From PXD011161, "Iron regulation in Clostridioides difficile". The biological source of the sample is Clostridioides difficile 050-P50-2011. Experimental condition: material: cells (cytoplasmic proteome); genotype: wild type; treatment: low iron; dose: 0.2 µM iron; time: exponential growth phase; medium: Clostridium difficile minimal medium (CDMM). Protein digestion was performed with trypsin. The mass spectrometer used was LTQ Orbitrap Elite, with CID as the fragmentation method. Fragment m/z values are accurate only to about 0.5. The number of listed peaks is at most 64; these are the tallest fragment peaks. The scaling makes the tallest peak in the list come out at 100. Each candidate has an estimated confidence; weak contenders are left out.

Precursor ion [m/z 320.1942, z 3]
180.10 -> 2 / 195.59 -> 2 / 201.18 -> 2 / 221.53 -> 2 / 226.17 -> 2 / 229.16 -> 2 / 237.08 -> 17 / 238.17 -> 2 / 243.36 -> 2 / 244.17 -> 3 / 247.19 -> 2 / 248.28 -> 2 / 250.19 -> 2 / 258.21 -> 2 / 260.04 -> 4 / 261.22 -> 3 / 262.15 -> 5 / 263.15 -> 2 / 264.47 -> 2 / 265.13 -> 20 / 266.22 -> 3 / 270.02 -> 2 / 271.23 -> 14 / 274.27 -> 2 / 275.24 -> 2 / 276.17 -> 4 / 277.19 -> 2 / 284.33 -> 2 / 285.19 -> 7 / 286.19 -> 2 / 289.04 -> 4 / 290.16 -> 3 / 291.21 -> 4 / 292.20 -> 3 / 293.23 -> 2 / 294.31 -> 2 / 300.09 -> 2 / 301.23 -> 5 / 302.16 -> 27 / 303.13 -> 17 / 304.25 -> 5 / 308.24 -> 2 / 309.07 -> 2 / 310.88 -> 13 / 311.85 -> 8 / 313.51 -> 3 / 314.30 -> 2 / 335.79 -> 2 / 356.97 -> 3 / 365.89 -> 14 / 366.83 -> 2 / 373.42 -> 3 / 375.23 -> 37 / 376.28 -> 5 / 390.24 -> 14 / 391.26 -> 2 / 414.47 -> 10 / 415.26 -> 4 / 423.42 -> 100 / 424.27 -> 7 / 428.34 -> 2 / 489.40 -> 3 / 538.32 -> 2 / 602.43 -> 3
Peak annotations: b2 = 229.16, y2 = 289.04, y5²⁺ = 302.16, y6²⁺ = 365.89, y3 = 390.24, y3 isotope = 391.26, y7²⁺ = 423.42
Ranked matches:
#1 IDKIVTNR | 98%
Chemical formula: C41H75N13O13 | Precursor error: +0.0 ppm | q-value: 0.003